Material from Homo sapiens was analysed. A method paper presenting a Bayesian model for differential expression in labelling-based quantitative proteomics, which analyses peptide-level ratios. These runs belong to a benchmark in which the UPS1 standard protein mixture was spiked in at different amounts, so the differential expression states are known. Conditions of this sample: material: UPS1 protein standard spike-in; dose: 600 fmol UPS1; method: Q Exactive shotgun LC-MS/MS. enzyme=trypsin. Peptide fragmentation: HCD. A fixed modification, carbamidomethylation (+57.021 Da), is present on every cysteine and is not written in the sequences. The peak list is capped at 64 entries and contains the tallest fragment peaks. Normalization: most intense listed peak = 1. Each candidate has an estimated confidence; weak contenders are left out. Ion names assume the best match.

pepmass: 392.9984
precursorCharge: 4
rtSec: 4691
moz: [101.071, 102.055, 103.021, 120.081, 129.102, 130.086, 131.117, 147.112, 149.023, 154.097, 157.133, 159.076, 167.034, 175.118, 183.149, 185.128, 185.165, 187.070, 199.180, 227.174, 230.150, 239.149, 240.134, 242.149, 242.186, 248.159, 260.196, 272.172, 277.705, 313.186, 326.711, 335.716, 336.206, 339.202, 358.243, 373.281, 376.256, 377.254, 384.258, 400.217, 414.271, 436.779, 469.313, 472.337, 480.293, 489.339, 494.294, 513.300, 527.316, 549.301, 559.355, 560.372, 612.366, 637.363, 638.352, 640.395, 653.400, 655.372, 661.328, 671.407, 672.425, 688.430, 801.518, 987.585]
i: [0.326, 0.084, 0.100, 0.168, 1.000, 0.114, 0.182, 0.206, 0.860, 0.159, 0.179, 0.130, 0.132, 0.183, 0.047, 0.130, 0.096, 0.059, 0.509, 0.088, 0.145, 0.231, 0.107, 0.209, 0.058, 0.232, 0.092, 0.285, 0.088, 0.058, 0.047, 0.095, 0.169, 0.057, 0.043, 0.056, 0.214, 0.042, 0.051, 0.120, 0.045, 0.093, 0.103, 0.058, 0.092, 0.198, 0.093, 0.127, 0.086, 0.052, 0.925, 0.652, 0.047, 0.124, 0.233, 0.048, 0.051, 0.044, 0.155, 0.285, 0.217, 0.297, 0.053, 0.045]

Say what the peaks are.
y(1) +K = 147.112 | y(2) +T = 248.159 | y(3) +K = 376.256 | y(4) +I = 489.339 | y(5) +A = 560.372 | y(6) +Q = 688.430 | y(6)(3+) = 230.150 | y(7) +L = 801.518 | y(8)(2+) +A = 436.779 | y(9) +D = 987.585 | y(9)(2+) = 494.294 | b(2) +LQ = 242.149 | b(4) +KV = 469.313 | y(1)-H2O = 129.102 | y(1)-NH3 = 130.086 | y(3)-H2O = 358.243 | y(6)-NH3 = 671.407 | y(6)-H2O(2+) = 335.716 | y(6)-NH3(2+) = 336.206 | int(ALQ) = 313.186 | int(AIKT) = 414.271 | imm. Q = 101.071

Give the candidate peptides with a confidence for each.
* LQKVLDALQAIKTK, confident